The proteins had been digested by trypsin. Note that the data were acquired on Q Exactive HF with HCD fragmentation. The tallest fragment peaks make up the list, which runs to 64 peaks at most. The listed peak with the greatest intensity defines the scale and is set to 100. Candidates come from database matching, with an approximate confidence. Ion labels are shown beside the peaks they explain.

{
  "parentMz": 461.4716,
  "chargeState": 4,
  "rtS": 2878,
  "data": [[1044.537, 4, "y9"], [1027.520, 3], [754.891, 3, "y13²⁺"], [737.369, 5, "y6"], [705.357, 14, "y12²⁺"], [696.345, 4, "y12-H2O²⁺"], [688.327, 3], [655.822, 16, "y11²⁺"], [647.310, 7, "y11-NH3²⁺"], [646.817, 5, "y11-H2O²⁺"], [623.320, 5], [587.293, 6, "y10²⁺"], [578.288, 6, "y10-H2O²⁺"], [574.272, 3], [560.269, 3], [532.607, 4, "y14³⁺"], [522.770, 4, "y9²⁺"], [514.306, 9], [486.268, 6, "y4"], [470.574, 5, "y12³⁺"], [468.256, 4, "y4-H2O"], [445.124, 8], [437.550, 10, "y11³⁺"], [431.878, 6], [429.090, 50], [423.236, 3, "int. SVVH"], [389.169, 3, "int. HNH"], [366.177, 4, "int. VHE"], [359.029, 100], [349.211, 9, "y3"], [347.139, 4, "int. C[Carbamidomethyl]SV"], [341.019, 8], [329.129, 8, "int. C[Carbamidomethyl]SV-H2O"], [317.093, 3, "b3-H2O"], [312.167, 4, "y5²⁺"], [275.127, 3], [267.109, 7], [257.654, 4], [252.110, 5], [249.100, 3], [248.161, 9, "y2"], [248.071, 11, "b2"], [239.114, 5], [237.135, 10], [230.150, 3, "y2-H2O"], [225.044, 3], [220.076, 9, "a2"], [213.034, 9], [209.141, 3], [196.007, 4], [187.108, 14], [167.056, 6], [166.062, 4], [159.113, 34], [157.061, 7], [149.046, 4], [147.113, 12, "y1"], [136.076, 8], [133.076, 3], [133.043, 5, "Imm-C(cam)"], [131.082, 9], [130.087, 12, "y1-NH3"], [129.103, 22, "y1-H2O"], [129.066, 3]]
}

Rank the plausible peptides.
SC[Carbamidomethyl]SVVHEGLHNHHTTK
Assignment confidence: very strong, 99%

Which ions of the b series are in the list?
b2.

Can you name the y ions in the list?
y1, y2, y3, y4, y5, y6, y9, y10, y11, y12, y13 and y14.